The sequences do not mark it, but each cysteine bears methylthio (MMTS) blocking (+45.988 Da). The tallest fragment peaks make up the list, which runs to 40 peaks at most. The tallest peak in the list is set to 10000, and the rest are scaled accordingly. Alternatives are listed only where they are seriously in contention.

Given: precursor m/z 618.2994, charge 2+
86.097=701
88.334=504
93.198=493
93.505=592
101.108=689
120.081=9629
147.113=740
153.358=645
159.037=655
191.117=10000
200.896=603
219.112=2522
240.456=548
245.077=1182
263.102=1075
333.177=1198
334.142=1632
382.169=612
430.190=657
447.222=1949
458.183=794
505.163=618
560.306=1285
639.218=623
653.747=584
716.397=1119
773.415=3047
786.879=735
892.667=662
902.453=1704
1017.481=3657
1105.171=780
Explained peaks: 147.113 [y1 +K], 333.177 [y3 +GE], 447.222 [y4 +N], 560.306 [y5 +I], 716.397 [y7 +GV], 773.415 [y8 +G], 902.453 [y9 +E], 1017.481 [y10 +D], 219.112 [b2 +AF], 334.142 [b3 +D], 430.190 [y4-NH3], 191.117 [a2], 245.077 [internal DE], 263.102 [internal FD], 86.097 [immonium L/I], 101.108 [immonium K], 120.081 [immonium F]
Top hit: AFDEGGVINGEK
Probability correct: 99%
Theoretical neutral mass: 1234.5830 Da
Precursor mass error: +1.0 ppm
Explained intensity: 82%
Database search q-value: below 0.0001
Taxon: Diaphorina citri
Measured neutral mass: 1234.584 Da
Residues whose order the peaks leave open: A1-F2, G6-V7, G10-E11

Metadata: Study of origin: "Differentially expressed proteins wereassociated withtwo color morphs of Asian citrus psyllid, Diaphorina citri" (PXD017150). Sample species: Diaphorina citri. Protease: trypsin. The mass spectrometer used for acquisition was Q Exactive.